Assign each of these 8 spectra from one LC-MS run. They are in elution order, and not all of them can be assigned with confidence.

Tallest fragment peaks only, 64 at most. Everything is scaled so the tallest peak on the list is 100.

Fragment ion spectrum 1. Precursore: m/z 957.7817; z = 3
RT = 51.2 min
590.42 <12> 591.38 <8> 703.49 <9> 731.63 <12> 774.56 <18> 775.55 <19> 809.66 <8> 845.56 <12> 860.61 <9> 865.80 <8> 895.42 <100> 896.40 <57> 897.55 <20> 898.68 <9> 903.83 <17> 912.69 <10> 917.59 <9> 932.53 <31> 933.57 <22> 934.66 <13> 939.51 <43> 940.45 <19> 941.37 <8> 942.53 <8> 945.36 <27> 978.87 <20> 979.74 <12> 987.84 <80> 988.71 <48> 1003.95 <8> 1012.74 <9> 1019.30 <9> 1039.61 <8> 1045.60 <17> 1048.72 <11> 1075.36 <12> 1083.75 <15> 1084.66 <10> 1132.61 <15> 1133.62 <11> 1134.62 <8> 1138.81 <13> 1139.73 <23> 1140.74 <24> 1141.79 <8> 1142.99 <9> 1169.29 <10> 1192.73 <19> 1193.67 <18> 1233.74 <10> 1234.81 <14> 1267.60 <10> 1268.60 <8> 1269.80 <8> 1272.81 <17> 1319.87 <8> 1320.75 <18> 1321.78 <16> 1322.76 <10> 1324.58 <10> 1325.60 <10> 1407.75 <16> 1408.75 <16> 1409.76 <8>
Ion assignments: 590.42 [y6], 703.49 [y7], 774.56 [y8], 845.56 [y9], 932.53 [y10], 1045.60 [y11], 1132.61 [y12], 1233.74 [y13], 1320.75 [y14], 1407.75 [y15], 987.84 [y21(2+)], 1234.81 [y25(2+)], 895.42 [b7], 1267.60 [b11], 1324.58 [b12], 912.69 [b17(2+)], 1012.74 [b19(2+)], 1083.75 [b21(2+)], 809.66 [b15-H2O(2+)], 896.40 [b7 M+1], 933.57 [y10 M+1], 1133.62 [y12 M+1], 1268.60 [b11 M+1], 1321.78 [y14 M+1], 1325.60 [b12 M+1], 1408.75 [y15 M+1]
Best match: RDESEYDPFGAGHSSTSISAALGMAVGR as its M+3 isotope
Assignment confidence: secure, 99%
PTMs: none; Explained intensity: 50%

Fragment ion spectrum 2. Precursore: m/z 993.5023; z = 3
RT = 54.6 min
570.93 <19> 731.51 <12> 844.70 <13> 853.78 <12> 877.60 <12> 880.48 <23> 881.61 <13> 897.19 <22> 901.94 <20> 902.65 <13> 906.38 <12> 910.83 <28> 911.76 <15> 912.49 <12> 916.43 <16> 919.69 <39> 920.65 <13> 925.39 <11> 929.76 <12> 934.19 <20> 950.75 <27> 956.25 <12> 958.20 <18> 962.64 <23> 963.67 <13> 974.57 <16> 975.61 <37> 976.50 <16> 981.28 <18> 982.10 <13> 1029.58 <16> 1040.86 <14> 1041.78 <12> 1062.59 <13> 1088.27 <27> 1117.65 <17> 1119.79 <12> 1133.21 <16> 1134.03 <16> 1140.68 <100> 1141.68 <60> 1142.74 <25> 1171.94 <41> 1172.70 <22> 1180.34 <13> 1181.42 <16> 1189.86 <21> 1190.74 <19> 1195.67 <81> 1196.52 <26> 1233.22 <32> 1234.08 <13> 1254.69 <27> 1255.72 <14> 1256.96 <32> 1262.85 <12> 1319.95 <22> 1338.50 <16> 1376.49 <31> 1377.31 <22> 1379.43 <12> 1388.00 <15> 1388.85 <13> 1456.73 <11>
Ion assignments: 880.48 [y8], 1140.68 [y10], 1254.69 [y11], 1456.73 [y13], 1319.95 [y23(2+)], 1376.49 [y24(2+)], 919.69 [b16(2+)], 1388.00 [b24(2+)], 1040.86 [y18(2+) or b18-H2O(2+)], 881.61 [y8 M+1], 1141.68 [y10 M+1], 1255.72 [y11 M+1]
Best match: IIIDTNNNPEHFLTTNPYYDSLVVGK as its M+1 isotope
Assignment confidence: uncertain, 55%
Runners-up: IIIDTNNN[+0.9840]PEHFLTTNPYYDSLVVGK [outside chance, 10%]; IIIDTNN[+0.9840]NPEHFLTTNPYYDSLVVGK [outside chance, 5%]; IIIDTN[+0.9840]NNPEHFLTTNPYYDSLVVGK [outside chance, 5%]

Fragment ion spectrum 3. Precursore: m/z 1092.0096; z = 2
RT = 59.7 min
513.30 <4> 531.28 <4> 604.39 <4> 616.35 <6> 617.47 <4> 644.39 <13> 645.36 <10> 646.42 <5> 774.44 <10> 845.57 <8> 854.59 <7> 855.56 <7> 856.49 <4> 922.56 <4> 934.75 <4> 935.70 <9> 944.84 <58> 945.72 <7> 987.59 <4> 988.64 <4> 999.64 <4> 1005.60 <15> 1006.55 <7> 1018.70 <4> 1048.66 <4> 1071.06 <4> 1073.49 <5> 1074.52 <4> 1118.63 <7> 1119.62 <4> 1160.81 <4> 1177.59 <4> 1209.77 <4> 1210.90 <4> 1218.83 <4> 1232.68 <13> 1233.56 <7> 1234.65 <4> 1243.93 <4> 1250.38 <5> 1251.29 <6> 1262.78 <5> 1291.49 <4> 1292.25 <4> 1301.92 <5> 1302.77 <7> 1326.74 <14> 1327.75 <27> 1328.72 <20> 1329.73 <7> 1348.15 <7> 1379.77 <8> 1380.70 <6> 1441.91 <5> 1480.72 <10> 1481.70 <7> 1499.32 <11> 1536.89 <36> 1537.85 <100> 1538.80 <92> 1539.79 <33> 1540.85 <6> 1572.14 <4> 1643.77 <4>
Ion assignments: 604.39 [y5], 774.44 [y7], 845.57 [y8], 1005.60 [y9], 1118.63 [y10], 1232.68 [y11], 1379.77 [y12], 1480.72 [y13], 1643.77 [y14], 944.84 [y16(2+)], 1177.59 [b9], 987.59 [y9-H2O], 935.70 [y16-H2O(2+)], 922.56 [a7], 1006.55 [y9 M+1], 1119.62 [y10 M+1], 1233.56 [y11 M+1], 1481.70 [y13 M+1]
Best match: FFPFYTFNLC[+57.0215]AGLDEQGR as its M+1 isotope
Assignment confidence: secure, 99%
PTMs: carbamidomethylation on C10; Explained intensity: 26%

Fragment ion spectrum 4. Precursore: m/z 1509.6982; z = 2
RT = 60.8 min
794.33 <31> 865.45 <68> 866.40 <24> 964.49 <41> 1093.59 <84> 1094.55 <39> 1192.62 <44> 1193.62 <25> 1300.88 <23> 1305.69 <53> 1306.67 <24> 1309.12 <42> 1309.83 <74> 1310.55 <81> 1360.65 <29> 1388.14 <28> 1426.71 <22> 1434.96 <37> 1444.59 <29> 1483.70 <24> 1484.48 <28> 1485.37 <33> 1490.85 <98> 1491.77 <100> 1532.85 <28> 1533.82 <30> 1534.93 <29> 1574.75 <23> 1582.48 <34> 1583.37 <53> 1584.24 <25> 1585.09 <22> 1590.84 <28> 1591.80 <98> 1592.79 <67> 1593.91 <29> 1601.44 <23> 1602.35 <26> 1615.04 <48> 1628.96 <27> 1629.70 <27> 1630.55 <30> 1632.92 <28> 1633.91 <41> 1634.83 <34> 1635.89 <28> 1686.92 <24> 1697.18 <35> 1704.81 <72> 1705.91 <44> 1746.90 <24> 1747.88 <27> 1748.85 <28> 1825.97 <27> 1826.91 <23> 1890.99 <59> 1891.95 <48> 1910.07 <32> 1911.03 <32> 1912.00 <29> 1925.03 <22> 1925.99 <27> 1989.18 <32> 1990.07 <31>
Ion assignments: 794.33 [y7], 865.45 [y8], 964.49 [y9], 1093.59 [y10], 1192.62 [y11], 1305.69 [y12], 1490.85 [y14], 1591.80 [y15], 1704.81 [y16], 1890.99 [y17], 1426.71 [b12], 1825.97 [b16], 1925.03 [b17], 1574.75 [y15-NH3], 1686.92 [y16-H2O], 866.40 [y8 M+1], 1094.55 [y10 M+1], 1193.62 [y11 M+1], 1306.67 [y12 M+1], 1491.77 [y14 M+1], 1592.79 [y15 M+1], 1705.91 [y16 M+1], 1826.91 [b16 M+1], 1891.95 [y17 M+1], 1925.99 [b17 M+1]
Best match: YVGVTEADYEWLTGQLVEVANAC[+57.0215]C[+57.0215]GGR as its M+1 isotope
Assignment confidence: probable, 90%
PTMs: carbamidomethylation on C23 and carbamidomethylation on C24; Explained intensity: 48%

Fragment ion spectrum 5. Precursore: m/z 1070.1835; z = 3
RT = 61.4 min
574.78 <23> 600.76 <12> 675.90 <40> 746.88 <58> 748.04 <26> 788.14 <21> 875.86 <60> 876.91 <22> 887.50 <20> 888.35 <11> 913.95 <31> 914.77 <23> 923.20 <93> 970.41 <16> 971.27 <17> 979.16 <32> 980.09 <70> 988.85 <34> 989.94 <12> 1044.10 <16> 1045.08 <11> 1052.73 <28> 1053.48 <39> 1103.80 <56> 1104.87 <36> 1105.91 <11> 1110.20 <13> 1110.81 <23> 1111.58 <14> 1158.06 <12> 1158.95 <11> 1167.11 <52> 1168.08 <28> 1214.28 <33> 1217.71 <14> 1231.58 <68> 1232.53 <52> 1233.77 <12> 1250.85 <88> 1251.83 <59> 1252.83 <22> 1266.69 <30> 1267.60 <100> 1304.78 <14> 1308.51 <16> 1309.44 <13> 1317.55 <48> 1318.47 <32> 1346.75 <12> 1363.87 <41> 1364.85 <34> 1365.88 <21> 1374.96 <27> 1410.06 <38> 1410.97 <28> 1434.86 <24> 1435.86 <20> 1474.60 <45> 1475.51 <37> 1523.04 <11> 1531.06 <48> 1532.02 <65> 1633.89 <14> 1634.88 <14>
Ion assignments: 746.88 [y7], 875.86 [y8], 988.85 [y9], 1103.80 [y10], 1250.85 [y11], 1363.87 [y12], 1434.86 [y13], 1633.89 [y15], 1304.78 [y23(2+)], 1217.71 [b10], 1346.75 [b11], 788.14 [b13(2+)], 887.50 [b15(2+)], 923.20 [b16(2+)], 1110.81 [b19(2+)], 1167.11 [b20(2+)], 1231.58 [b21(2+)], 1374.96 [b24(2+)], 748.04 [y7 M+1], 876.91 [y8 M+1], 989.94 [y9 M+1], 1104.87 [y10 M+1], 1251.83 [y11 M+1], 1364.85 [y12 M+1], 1435.86 [y13 M+1], 1634.88 [y15 M+1]
Best match: ERGQEPDEFEEQ[+0.9840]VAQALFDLEATNAELK as its M+1 isotope
Assignment confidence: favoured, 65%
Runners-up: ERGQ[+0.9840]EPDEFEEQVAQALFDLEATNAELK as its M+1 isotope [outside chance, 15%]; ERGQEPDEFEEQVAQ[+0.9840]ALFDLEATNAELK as its M+1 isotope [outside chance, 5%]

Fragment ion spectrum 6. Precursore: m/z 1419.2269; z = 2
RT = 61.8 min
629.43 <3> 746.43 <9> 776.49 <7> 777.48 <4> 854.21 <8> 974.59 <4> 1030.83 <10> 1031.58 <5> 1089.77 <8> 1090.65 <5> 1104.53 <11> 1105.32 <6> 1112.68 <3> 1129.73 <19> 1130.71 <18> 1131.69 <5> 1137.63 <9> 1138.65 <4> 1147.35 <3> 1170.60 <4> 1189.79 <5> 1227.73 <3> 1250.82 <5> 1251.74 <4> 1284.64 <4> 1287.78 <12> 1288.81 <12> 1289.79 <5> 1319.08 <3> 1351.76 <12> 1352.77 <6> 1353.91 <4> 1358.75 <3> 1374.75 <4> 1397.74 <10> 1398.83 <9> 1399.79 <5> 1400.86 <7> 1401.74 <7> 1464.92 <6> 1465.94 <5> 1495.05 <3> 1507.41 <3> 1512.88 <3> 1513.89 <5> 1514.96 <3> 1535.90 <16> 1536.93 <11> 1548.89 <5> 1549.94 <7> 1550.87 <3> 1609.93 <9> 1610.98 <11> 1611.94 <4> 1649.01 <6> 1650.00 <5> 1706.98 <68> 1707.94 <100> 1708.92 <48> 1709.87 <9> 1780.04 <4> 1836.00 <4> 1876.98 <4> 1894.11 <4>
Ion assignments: 746.43 [y6], 974.59 [y8], 1137.63 [y9], 1250.82 [y10], 1351.76 [y11], 1464.92 [y12], 1535.90 [y13], 1649.01 [y14], 1780.04 [y15], 1894.11 [y16], 1147.35 [y20(2+)], 1876.98 [y16-NH3], 1170.60 [b11-H2O], 1284.64 [b12-NH3], 1138.65 [y9 M+1], 1251.74 [y10 M+1], 1352.77 [y11 M+1], 1465.94 [y12 M+1], 1536.93 [y13 M+1], 1650.00 [y14 M+1]
Best match: EAITEDVANNMIALTLYLDSLDQKR as its M+1 isotope
Assignment confidence: probable, 90%
PTMs: none; Explained intensity: 20%

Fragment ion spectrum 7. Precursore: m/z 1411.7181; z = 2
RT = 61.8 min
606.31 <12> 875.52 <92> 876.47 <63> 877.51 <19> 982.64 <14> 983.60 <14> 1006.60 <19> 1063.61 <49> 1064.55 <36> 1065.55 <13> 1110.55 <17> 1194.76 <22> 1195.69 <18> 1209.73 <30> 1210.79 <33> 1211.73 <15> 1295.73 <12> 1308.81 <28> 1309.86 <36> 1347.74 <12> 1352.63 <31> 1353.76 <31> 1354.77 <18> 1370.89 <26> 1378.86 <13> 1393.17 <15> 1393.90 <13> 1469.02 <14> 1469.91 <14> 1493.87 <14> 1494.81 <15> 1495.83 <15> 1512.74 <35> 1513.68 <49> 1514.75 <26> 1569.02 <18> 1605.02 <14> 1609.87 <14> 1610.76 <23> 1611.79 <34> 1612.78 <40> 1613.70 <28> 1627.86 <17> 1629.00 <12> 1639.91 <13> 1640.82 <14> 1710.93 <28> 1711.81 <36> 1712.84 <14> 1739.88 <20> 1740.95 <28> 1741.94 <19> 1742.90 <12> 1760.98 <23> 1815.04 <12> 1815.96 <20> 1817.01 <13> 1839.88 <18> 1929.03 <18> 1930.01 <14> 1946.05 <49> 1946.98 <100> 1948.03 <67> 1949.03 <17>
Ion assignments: 606.31 [y5], 875.52 [y8], 1006.60 [y9], 1063.61 [y10], 1194.76 [y11], 1295.73 [y12], 1352.63 [y13], 1512.74 [y14], 1611.79 [y15], 1710.93 [y16], 982.64 [b8], 1110.55 [b9], 1209.73 [b10], 1308.81 [b11], 1815.04 [b16], 1946.05 [b17], 1609.87 [b14-NH3], 1739.88 [b15-H2O], 1740.95 [b15-NH3], 1929.03 [b17-NH3], 876.47 [y8 M+1], 1064.55 [y10 M+1], 1195.69 [y11 M+1], 1353.76 [y13 M+1], 1612.78 [y15 M+1], 1711.81 [y16 M+1], 1741.94 [b15-NH3 M+1], 1930.01 [b17-NH3 M+1]
Best match: VIWELLDLQVVC[+57.0215]GTMGMPTATVQMK as its M+2 isotope
Assignment confidence: favoured, 75%
Runners-up: VIWELLDLQ[+0.9840]VVC[+57.0215]GTMGMPTATVQMK as its M+1 isotope [outside chance, 20%]

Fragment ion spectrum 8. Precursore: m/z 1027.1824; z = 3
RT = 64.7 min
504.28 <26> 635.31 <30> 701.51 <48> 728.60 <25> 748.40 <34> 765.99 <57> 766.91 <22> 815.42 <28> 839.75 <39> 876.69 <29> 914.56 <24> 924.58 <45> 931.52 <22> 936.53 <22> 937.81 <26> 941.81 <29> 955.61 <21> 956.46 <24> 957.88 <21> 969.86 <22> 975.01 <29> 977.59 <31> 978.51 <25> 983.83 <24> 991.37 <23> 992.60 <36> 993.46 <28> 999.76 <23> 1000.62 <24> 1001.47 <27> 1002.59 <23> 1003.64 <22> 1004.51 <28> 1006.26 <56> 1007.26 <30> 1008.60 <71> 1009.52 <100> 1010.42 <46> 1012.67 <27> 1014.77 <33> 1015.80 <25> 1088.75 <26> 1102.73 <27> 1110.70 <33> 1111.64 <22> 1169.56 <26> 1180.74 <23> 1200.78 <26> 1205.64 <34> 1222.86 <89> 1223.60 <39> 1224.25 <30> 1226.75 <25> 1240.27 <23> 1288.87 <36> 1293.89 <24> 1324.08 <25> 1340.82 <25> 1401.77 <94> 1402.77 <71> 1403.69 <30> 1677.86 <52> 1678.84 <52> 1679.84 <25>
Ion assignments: 504.28 [y4], 635.31 [y5], 748.40 [y6], 977.59 [y8], 1205.64 [y10], 1401.77 [y12], 701.51 [y12(2+)], 924.58 [b9], 1110.70 [b10], 765.99 [b14(2+)], 1677.86 [b15], 839.75 [b15(2+)], 937.81 [b17(2+)], 1222.86 [b22(2+)], 1324.08 [b24(2+)], 728.60 [b13-H2O(2+)], 1111.64 [b10 M+1], 1402.77 [y12 M+1], 1678.84 [b15 M+1]
Best match: IPGPEAFVLWDTFGFPVDLTQLMAEER as its M+1 isotope
Assignment confidence: probable, 90%
PTMs: none; Explained intensity: 38%

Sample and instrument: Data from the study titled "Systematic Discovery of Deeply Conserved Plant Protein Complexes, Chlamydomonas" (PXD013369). The sample comes from Chlamydomonas reinhardtii. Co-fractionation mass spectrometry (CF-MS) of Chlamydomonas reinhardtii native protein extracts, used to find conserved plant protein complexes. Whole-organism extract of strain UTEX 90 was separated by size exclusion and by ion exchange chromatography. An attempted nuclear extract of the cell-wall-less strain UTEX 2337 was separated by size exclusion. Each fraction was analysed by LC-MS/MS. Sample conditions: run type: fraction series; material: whole cells; fraction: 50. Digest: trypsin. Fragmentation = CID. Fragment tolerance: 0.5 m/z.